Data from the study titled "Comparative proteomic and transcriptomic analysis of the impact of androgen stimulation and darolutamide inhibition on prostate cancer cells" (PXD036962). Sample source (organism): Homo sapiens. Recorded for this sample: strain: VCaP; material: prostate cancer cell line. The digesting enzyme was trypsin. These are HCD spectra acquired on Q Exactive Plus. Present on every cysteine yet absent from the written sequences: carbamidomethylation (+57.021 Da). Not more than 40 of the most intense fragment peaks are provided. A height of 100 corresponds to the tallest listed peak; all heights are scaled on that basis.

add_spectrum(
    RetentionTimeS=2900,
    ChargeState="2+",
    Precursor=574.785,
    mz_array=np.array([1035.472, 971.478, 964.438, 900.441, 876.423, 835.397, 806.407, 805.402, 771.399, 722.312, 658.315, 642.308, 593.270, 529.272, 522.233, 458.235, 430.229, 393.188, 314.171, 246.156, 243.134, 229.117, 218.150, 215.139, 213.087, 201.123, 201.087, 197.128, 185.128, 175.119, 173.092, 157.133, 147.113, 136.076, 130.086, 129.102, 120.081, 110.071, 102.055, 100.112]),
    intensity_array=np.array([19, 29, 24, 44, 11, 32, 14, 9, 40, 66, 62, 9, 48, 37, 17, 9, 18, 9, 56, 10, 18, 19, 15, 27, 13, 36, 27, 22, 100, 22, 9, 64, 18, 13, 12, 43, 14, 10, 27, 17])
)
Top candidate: IAEIEAEM[Oxidation]AR (99%)
Mods: oxidation on M8
Monoisotopic mass: 1147.5543 Da
Explained intensity: 73%
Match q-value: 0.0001
Source protein: Developmentally-regulated GTP-binding protein 1 (DRG1, Q9Y295)
Residues: 8-17
Organism: Homo sapiens
Observed mass: 1147.555 Da
Peak identities: 102.055 (imm E) | 157.133 (a2) | 173.092 (internal-AE-CO) | 175.119 (y1) | 185.128 (b2) | 201.087 (internal-AE) | 215.139 (internal-EI-CO) | 243.134 (internal-EI) | 246.156 (y2) | 314.171 (b3) | 393.188 (y3) | 458.235 (y4-CH4SO) | 522.233 (y4) | 529.272 (y5-CH4SO) | 593.270 (y5) | 658.315 (y6-CH4SO) | 722.312 (y6) | 771.399 (y7-CH4SO) | 835.397 (y7) | 900.441 (y8-CH4SO) | 964.438 (y8) | 971.478 (y9-CH4SO) | 1035.472 (y9)